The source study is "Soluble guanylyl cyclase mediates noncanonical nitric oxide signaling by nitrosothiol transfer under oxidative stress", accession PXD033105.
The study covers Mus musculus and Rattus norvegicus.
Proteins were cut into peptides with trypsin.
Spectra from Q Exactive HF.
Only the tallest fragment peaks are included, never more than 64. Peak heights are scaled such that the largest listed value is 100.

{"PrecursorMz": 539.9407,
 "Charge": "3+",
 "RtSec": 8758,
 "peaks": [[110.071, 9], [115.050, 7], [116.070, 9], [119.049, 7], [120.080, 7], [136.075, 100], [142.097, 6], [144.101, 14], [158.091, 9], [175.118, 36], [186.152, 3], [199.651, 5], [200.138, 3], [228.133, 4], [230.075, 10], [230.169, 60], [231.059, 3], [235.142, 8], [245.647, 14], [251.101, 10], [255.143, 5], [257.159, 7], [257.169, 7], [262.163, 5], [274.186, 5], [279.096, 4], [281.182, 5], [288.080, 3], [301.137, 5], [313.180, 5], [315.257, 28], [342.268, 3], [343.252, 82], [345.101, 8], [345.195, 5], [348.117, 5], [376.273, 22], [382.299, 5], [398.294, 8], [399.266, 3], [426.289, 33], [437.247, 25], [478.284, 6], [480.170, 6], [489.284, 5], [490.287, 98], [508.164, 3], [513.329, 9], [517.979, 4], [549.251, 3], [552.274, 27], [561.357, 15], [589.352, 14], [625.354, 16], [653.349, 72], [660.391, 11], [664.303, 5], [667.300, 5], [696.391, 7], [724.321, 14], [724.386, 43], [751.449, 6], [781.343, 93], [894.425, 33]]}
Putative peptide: [TMT6plex]-LM[Oxidation]YAIGGDDYVR (confidence 0.99)
Modified residues: a TMT 6/10/11-plex tag on the N-terminus and oxidation on M2
Formula: C69[13C]4H113N16[15N]O22S
Theoretical neutral mass: 1616.8071 Da
Error: -4.2 ppm
Bonds covered: 11 of 11
From protein: Prenylcysteine oxidase 1 (Pcyox1, Q99ML5)
Measured neutral mass: 1616.800 Da
Order not fixed by the main ion series: none
Explained peaks:
- GG internal, 115.05
- Y immonium, 136.08
- y1-NH3, 158.09
- y1, 175.12
- IGG internal, 228.13
- GGD internal, 230.08
- tag ion, 230.17
- DD internal, 231.06
- DY-CO internal, 251.10
- y2-NH3, 257.16
- y2, 274.19
- DY internal, 279.10
- GDD internal, 288.08
- a1, 315.26
- b1, 343.25
- GGDD internal, 345.10
- b2-CH4SO, 426.29
- y3, 437.25
- b2, 490.29
- y4, 552.27
- b3-CH4SO, 589.35
- a3, 625.35
- b3, 653.35
- b4-CH4SO, 660.39
- y5, 667.30
- a4, 696.39
- y6, 724.32
- b4, 724.39
- y7, 781.34
- y8, 894.43